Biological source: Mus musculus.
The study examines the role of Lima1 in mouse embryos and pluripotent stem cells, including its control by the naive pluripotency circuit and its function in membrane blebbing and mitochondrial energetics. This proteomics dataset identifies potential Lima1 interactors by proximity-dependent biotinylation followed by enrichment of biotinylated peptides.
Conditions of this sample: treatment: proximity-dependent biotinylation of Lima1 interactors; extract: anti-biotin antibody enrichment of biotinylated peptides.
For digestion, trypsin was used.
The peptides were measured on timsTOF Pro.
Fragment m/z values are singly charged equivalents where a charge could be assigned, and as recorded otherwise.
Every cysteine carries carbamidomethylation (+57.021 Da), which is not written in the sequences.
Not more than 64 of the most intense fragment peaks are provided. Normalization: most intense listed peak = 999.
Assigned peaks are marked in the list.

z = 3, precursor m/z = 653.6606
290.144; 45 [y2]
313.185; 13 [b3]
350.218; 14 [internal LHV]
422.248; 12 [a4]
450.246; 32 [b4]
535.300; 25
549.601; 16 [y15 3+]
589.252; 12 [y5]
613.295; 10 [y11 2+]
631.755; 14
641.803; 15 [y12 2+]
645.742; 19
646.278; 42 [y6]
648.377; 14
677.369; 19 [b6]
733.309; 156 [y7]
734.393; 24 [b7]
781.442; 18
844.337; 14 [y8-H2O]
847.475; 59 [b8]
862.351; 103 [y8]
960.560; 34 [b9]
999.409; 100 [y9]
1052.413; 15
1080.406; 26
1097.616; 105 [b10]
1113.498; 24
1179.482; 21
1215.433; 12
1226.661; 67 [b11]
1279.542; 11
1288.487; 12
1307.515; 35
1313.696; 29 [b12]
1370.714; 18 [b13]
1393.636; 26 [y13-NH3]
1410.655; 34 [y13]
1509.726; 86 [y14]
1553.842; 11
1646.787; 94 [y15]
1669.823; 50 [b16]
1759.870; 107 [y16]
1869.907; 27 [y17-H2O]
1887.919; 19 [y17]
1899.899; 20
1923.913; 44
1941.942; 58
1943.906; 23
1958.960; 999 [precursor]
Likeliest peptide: AQLHVQGLLHESGPSDDR
Confidence in the match: 99%
Modified residues: none; Formula: C82H131N27O29; Theoretical neutral mass: 1957.9606 Da; Error: -0.3 ppm; Backbone bonds with an ion: 14 of 17; Protein match: Protein spinster homolog 1 (Spns1, Q8R0G7); Residues: 492-509; Species: Mus musculus; Measured neutral mass: 1957.960 Da